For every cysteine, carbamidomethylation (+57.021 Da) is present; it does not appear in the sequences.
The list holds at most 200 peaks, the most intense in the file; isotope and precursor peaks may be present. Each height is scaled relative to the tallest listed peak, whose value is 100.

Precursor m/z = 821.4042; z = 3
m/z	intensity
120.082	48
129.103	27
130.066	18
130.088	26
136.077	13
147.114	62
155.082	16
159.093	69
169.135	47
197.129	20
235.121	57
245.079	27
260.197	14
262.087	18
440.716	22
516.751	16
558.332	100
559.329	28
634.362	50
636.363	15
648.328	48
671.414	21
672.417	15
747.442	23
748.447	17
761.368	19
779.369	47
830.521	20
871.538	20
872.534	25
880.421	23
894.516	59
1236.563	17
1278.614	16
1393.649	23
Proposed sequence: HPWNIMTTSADEGQFLNM(ox)LIK (confidence 0.90)
Modifications: oxidation on M18; Molecular formula: C109H168N28O33S2; Calculated mass: 2461.1770 Da; Mass error: +5.6 ppm; Backbone bonds with an ion: 9 of 20; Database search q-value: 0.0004; Species: Arabidopsis thaliana
Labelled peaks: 147.114 [y1] | 260.197 [y2] | 634.362 [y5] | 747.442 [y6] | 894.516 [y7] | 235.121 [b2] | 648.328 [b5] | 779.369 [b6] | 880.421 [b7] | 440.716 [b7^2+] | 129.103 [y1-H2O] | 130.088 [y1-NH3] | 830.521 [y7-CH4SO] | 761.368 [b6-H2O] | 1236.563 [b11-H2O] | 245.079 [internal-DE] | 262.087 [internal-NM(ox)] | 120.082 [F immonium] | 159.093 [W immonium] | 748.447 [y6 isotope]

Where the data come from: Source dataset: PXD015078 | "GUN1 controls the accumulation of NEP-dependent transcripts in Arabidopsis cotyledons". Derived from Arabidopsis thaliana. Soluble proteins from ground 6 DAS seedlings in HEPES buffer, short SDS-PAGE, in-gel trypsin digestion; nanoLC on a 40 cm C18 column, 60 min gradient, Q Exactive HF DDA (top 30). Sample conditions: strain: Col-0; genotype: wild type; material: seedlings (cotyledons); treatment: lincomycin; time: 6 days after sowing; extract: soluble protein fraction. Cleavage enzyme: trypsin.